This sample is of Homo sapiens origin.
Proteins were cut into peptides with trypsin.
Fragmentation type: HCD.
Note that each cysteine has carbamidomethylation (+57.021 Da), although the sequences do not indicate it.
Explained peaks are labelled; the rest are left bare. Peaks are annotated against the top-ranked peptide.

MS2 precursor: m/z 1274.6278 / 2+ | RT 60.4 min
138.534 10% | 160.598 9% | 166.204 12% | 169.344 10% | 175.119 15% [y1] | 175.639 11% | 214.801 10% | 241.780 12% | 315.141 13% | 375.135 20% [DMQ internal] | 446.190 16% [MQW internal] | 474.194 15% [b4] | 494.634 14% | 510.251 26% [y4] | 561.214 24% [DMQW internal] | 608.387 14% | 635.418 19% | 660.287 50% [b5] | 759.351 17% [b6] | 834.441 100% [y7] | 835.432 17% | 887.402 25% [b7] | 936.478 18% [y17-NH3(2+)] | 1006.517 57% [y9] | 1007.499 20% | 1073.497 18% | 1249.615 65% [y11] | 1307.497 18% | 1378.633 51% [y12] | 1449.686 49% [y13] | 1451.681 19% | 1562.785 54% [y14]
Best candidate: VDMQWVQVLAEGWATPLNGFMR - secure
Explained intensity: 73%; Backbone bonds with an ion: 12 of 21; Measured neutral mass: 2547.241 Da